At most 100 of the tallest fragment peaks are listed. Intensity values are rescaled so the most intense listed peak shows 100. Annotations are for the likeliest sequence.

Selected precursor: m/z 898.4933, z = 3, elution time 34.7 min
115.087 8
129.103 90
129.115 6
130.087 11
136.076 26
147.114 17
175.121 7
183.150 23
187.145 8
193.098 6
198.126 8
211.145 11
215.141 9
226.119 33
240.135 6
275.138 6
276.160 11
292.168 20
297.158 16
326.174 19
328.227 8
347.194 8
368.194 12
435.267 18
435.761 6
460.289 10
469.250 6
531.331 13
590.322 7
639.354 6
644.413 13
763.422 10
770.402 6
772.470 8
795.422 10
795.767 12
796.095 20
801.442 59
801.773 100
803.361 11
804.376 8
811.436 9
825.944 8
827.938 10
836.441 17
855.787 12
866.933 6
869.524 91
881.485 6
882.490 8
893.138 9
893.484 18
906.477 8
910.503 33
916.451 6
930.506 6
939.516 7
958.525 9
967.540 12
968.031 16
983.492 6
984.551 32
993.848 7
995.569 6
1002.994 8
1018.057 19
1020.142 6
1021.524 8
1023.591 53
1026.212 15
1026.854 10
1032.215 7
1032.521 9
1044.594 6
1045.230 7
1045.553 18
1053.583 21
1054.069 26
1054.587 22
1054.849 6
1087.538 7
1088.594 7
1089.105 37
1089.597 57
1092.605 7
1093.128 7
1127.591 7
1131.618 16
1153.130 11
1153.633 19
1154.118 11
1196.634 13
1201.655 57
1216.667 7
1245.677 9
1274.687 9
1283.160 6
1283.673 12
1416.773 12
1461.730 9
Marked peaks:
y1+ +K 147.114
y2+ +E 276.160
y3+ +A 347.194
y7+ 906.477
y12+ 1416.773
y14++ +YA 825.944
y15++ +L 882.490
y17++ +GL 967.540
y18++ +T 1018.057
y19++ +A 1053.583
y20++ +A 1089.105
y21++ +Q 1153.130
y22++ +P 1201.655
y22+++ 801.442
b2+ +KY 292.168
b9+ 930.506
b12++ +LYA 639.354
b20++ 1092.605
y1-H2O+ 129.103
y1-NH3+ 130.087
y8-NH3+ 1045.553
y17-H2O++ 958.525
y23-NH3++ 1274.687
b2-NH3+ 275.138
internal PQA 297.158
internal PQAA 368.194
immonium R 129.115
immonium Y 136.076
y22+++ 13C 801.773
y20++ 13C 1089.597
y21++ 13C 1153.633
Hits:
- KYPQAATGLLYASGPLRPWLYAEK | 0.99
Mods: none | Matched intensity: 44% | Protein match: Glycerophosphodiester phosphodiesterase domain protein (DEACI_1307, A0A8S0WML7) | Position in protein: 150-173 | Taxon: Acididesulfobacillus acetoxydans | Precursor neutral mass: 2692.458 Da | Order not shown by the fragments: K1-Y2, G8-L9, Y11-A12, S13-R17, P18-L20

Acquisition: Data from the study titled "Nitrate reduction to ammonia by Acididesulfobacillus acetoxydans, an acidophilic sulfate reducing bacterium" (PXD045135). The sample under study is from Acididesulfobacillus acetoxydans. Recorded for this sample: strain: DSM 29876; material: cells; medium: anoxic basal medium with glycerol and yeast extract; time: mid-exponential phase; treatment: nitrate as electron acceptor (20 mM nitrate). The protease here was trypsin. Measured on Orbitrap Exploris 480 (HCD).